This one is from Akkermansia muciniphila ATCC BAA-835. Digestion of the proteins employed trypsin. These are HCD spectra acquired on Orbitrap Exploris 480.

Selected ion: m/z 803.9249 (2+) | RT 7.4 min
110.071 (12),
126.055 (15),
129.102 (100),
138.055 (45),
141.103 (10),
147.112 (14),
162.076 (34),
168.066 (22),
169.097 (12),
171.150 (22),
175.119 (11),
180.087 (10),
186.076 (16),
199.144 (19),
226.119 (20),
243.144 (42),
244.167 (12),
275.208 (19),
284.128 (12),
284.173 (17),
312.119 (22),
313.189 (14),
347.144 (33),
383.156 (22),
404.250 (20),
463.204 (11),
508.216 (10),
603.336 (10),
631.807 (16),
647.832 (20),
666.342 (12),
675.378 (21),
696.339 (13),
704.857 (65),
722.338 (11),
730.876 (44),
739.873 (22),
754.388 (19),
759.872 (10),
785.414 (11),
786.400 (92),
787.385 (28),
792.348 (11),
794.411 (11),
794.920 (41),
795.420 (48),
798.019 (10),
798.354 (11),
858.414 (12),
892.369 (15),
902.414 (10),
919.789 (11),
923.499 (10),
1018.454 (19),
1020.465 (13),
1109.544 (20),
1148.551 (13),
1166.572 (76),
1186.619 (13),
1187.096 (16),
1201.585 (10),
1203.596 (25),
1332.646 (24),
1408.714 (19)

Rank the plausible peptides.
#1 VVNKGGEEKFDEKK (very high, 99%)

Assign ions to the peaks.
129.102 y1-H2O
147.112 y1
171.150 a2
199.144 b2
243.144 int. KGG
275.208 y2
313.189 b3
404.250 y3
647.832 y11++
666.342 y5
696.339 y12-NH3++
704.857 y12++
730.876 b13++
754.388 y13++
794.920 parent-H2O++
795.420 parent-NH3++
923.499 y7
1109.544 y9
1148.551 y10-H2O
1166.572 y10
1203.596 b11
1332.646 b12
1408.714 y12

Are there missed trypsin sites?
3: after K4, K9 and K13.

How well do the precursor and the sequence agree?
That is an error of -0.6 ppm, since the calculated m/z is 803.9254.